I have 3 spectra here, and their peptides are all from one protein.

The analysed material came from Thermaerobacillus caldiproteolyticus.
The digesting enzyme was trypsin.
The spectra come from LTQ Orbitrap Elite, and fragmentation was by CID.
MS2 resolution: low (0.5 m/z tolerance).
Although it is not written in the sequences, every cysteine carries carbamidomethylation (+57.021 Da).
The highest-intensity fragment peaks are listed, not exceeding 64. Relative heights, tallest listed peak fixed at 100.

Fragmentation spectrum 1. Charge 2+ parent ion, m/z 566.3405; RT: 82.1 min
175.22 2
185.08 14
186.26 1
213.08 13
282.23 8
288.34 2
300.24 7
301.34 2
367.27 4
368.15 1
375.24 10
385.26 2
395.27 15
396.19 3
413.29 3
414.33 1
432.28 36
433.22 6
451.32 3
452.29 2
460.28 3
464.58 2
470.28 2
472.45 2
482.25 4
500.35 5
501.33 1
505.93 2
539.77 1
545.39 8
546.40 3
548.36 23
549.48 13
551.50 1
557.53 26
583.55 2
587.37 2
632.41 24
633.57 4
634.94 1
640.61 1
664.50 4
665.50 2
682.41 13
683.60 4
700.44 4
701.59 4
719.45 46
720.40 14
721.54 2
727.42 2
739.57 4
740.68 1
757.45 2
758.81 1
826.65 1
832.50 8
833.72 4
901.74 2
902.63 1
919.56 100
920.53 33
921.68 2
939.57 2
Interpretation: IVSISSLGSIR
Posterior probability: 0.99
Peak labels:
919.56 → y9
719.45 → y7
432.28 → y4
920.53 → y9+i
557.53 → prec-H2O²⁺
632.41 → y6
395.27 → b4-H2O
185.08 → a2
720.40 → y7+i
213.08 → b2
682.41 → b7-H2O
375.24 → y3
545.39 → y5
832.50 → y8
282.23 → b3-H2O
300.24 → b3
433.22 → y4+i
500.35 → b5
739.57 → b8-H2O
683.60 → b7-H2O+i
700.44 → b7
482.25 → b5-H2O
633.57 → y6+i
413.29 → b4
460.28 → y9²⁺
396.19 → b4-H2O+i
546.40 → y5+i
757.45 → b8
288.34 → y2
587.37 → b6
385.26 → a4
501.33 → b5+i
740.68 → b8-H2O+i

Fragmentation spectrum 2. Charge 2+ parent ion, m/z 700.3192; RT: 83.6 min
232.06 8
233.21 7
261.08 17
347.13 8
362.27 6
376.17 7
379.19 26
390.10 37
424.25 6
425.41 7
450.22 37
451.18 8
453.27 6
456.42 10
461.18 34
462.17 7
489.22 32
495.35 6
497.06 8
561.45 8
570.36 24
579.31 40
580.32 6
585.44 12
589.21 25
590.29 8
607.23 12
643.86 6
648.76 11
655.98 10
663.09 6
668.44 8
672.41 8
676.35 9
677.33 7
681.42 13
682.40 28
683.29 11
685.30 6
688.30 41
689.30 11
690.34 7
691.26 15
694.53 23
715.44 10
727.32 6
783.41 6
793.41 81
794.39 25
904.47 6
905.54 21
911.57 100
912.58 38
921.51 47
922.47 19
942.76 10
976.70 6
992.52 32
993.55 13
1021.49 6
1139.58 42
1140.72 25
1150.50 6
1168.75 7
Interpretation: EMFAQVDEAFGR
Posterior probability: 0.99
Peak labels:
793.41 → y7
921.51 → y8
1139.58 → y10
688.30 → b6-H2O
579.31 → y5
390.10 → b3-H2O
450.22 → y4
461.18 → b4-H2O or y8²⁺
992.52 → y9
379.19 → y3
1140.72 → y10+i
589.21 → b5-H2O
794.39 → y7+i
570.36 → y10²⁺
922.47 → y8+i
261.08 → b2
691.26 → prec-H2O²⁺
993.55 → y9+i
607.23 → b5
676.35 → y6-H2O
232.06 → y2
561.45 → y10-H2O²⁺ or y5-H2O
497.06 → y9²⁺
580.32 → y5+i
1150.50 → b10-H2O
1021.49 → b9
362.27 → y3-NH3
904.47 → y8-NH3

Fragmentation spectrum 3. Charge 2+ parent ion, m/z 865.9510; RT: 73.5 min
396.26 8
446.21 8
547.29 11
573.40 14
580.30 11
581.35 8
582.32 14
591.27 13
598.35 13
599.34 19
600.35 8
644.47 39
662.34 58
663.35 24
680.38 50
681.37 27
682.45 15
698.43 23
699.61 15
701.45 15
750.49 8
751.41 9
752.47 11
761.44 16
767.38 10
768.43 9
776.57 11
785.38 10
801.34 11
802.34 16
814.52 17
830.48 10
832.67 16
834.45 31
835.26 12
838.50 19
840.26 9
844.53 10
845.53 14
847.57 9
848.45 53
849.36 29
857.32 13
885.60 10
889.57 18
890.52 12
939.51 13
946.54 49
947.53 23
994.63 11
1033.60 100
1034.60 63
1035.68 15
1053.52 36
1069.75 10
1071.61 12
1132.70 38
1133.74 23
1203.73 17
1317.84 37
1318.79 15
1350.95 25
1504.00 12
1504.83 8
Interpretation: NISVNAVSGGAVDTDALK
Posterior probability: 0.99
Peak labels:
1033.60 → y11
1034.60 → y11+i
662.34 → y6
680.38 → b7-H2O
946.54 → y10
1132.70 → y12
1317.84 → y14
663.35 → y6+i
698.43 → b7
1133.74 → y12+i
947.53 → y10+i
599.34 → b6
889.57 → y9
814.52 → y8-H2O or a9
1203.73 → y13
832.67 → y8
761.44 → y7
1318.79 → y14+i
582.32 → b6-NH3
857.32 → prec-H2O²⁺
890.52 → y9+i
1504.00 → y16
752.47 → y16²⁺
547.29 → y5
1069.75 → b12
785.38 → b8
1504.83 → y16+i
446.21 → y4
396.26 → b4-H2O
600.35 → b6+i

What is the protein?
Enoyl-[acyl-carrier protein] reductase III (HNR31_003340, A0A7V9Z9G1).

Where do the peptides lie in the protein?
EMFAQVDEAFGR (70-81), IVSISSLGSIR (135-145), NISVNAVSGGAVDTDALK (175-192).

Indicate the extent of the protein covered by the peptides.
41 of 249 residues (16%).